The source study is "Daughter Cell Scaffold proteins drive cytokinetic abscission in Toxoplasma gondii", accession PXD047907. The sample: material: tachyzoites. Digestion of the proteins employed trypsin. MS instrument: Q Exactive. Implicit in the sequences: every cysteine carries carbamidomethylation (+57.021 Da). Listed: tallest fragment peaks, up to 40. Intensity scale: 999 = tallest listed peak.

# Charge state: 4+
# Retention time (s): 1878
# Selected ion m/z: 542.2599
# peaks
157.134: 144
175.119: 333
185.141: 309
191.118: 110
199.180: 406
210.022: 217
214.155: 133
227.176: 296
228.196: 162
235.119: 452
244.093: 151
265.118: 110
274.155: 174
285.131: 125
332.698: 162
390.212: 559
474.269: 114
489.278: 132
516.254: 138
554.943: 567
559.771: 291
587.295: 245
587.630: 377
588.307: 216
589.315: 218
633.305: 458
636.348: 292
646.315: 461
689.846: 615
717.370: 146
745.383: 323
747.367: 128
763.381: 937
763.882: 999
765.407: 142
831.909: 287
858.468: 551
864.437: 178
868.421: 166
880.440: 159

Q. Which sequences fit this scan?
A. GGEYPHFLFSHDDRYVAR (very high)

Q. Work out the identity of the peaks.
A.
175.119  y1
332.698  y5++
390.212  y6++
516.254  y8++
559.771  y9++
633.305  y10++
689.846  y11++
763.381  y12++
831.909  y13++
554.943  y13+++
880.440  y14++
587.295  y14+++
244.093  b3
235.119  int. PH
587.630  y14+++ M+1
763.882  y12++ M+1